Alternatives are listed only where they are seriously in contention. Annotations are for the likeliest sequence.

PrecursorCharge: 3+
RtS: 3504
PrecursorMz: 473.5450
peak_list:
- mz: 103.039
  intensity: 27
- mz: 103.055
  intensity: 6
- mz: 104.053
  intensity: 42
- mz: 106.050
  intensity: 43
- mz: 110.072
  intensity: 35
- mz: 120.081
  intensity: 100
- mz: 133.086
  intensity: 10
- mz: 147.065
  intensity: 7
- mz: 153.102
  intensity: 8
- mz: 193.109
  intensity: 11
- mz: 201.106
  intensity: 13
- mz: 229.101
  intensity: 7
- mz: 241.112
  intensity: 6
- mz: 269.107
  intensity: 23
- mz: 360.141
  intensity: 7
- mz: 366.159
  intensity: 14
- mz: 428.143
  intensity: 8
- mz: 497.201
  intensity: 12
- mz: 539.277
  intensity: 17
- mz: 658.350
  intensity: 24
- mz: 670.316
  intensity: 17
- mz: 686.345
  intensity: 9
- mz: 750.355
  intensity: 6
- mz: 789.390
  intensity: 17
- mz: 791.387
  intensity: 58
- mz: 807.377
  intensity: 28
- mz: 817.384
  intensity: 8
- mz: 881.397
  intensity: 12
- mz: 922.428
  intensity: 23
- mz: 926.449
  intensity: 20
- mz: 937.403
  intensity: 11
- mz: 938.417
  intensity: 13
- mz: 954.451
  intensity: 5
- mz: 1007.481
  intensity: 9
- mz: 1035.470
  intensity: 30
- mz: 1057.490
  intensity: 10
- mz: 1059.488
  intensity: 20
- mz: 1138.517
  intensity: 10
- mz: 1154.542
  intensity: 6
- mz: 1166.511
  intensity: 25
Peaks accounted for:
m/z 106.050: y1
m/z 791.387: y7
m/z 922.428: y8
m/z 1059.488: y9
m/z 229.101: b2
m/z 360.141: b3
m/z 497.201: b4
m/z 881.397: b7
m/z 1166.511: b10
m/z 201.106: a2
m/z 1138.517: a10
m/z 241.112: int MH-CO
m/z 269.107: int MH
m/z 366.159: int PMH
m/z 539.277: int PRMPG
m/z 686.345: int PRMPGF
m/z 750.355: int PMHMPR
m/z 104.053: imm(M)
m/z 110.072: imm(H)
m/z 120.081: imm(F)
Matches:
1. MPMHMPRMPGFS (99%)
Modified residues: none
Elemental formula: C61H95N17O14S4
Calculated mass: 1417.6127 Da
Mass error: +0.3 ppm
Explained intensity: 64%
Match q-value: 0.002
Observed mass: 1417.613 Da

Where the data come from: Biological source: Homo sapiens. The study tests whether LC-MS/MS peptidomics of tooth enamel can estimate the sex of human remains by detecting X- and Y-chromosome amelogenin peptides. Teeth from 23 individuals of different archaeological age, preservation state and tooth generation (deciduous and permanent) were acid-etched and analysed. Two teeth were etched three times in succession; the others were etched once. Sample conditions: material: tooth enamel (archaeological remains). Enzyme: none (no digestion step). The spectra were recorded on Q Exactive.